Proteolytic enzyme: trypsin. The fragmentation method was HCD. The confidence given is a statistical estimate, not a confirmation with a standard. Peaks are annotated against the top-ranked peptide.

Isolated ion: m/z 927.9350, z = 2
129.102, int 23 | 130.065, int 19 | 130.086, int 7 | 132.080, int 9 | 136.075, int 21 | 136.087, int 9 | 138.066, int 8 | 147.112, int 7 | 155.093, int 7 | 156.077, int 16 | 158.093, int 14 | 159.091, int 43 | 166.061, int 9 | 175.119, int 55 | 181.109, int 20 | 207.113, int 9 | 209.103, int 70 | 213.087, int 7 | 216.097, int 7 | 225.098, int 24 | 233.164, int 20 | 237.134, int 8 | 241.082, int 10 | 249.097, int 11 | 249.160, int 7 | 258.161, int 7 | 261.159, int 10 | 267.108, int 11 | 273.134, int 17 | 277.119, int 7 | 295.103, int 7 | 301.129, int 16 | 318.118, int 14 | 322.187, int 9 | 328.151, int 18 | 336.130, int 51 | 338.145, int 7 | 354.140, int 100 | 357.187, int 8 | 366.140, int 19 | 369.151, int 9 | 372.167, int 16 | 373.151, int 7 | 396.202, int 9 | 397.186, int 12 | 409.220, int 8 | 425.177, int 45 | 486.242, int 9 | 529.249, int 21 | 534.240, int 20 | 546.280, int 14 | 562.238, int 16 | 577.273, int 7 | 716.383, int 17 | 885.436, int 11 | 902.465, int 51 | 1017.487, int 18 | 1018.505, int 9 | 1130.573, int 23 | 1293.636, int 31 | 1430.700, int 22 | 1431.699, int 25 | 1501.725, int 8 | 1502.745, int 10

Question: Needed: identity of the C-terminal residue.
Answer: Arginine [R].

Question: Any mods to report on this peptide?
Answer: No.

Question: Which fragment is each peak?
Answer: {"Imm-Y": 136.075, "y1-NH3": 158.093, "Imm-W": 159.091, "y1": 175.119, "int HA-CO": 181.109, "int HA": 209.103, "int HS": 225.098, "int VH": 237.134, "int EH-H2O": 249.097, "int EH": 267.108, "int HY-CO": 273.134, "int HY": 301.129, "y2": 322.187, "b3-H2O": 336.130, "int EHA": 338.145, "b3": 354.140, "int AHY": 372.167, "int DWA": 373.151, "a4": 397.186, "y3": 409.220, "b4": 425.177, "y4-NH3": 529.249, "a5": 534.240, "y4": 546.280, "b5": 562.238, "y6": 716.383, "y7-NH3": 885.436, "y7": 902.465, "y8": 1017.487, "y9": 1130.573, "y10": 1293.636, "y11": 1430.700, "y11 iso1": 1431.699, "y12": 1501.725}

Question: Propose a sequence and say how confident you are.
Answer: SEHAHYLDWAVHSFR (prob. 99%)

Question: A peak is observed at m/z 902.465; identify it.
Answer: The ion at m/z 902.465 is y7, corresponding to the last 7 residues (WAVHSFR), charge 1+.